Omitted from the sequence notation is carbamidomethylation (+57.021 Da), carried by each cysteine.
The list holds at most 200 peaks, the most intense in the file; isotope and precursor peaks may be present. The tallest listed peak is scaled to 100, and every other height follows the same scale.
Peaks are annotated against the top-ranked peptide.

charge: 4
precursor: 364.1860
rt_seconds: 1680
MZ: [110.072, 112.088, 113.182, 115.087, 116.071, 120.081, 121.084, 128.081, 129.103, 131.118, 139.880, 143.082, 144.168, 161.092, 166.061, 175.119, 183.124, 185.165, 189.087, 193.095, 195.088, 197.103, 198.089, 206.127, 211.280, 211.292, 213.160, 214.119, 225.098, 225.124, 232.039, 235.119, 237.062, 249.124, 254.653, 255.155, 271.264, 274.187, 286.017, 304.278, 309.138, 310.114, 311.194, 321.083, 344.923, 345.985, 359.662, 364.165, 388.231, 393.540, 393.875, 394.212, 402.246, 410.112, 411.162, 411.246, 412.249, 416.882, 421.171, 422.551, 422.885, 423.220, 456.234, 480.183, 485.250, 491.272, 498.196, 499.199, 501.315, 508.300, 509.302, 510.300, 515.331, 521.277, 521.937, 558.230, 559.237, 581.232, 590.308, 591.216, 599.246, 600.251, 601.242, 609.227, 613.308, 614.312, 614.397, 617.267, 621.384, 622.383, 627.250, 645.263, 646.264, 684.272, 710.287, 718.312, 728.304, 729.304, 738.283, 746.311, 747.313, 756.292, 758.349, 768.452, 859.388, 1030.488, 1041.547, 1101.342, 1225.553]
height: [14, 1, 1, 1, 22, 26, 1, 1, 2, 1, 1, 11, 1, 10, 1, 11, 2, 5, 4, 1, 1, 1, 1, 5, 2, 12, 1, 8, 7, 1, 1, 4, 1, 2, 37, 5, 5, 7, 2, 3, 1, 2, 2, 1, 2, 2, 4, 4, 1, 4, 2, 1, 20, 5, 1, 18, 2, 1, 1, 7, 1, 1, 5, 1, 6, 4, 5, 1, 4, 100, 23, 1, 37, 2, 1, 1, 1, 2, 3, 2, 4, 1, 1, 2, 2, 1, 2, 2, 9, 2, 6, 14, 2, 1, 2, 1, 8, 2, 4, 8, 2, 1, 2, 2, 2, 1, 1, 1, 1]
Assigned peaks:
175.119	y1
274.187	y2
411.246	y3
206.127	y3++
508.300	y4
254.653	y4++
621.384	y5
311.194	y5++
768.452	y6
1041.547	y9
521.277	y9++
393.540	y10+++
422.551	y11+++
456.234	y12+++
189.087	b2
491.272	y4-NH3
198.089	b4-H2O++
161.092	a2
195.088	int. HG
197.103	int. SH-CO
225.098	int. SH
235.119	int. PH
249.124	int. TF
310.114	int. HGD
411.162	int. HGDT
421.171	int. GDTF
110.072	imm. H
112.088	imm. R-NH3
120.081	imm. F
121.084	imm. F isotope
255.155	y4++ isotope
393.875	y10+++ isotope
394.212	y10+++ 2nd isotope
412.249	y3 isotope
422.885	y11+++ isotope
423.220	y11+++ 2nd isotope
509.302	y4 isotope
622.383	y5 isotope
Peptide call: STSHGDTFLPHVR
Match confidence: secure, 99%
Molecular formula: C63H96N20O20
Matched intensity: 55%
Source protein: FERM domain-containing protein 5 (FRMD5, Q7Z6J6)
Location: 394-406
Protein's organism: Homo sapiens

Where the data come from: The sample derives from Homo sapiens. Recorded for this sample: strain: U2OS; material: cells; method: Q Exactive HF; fraction: F4. Proteolysis: trypsin. The peptide ions were fragmented by HCD.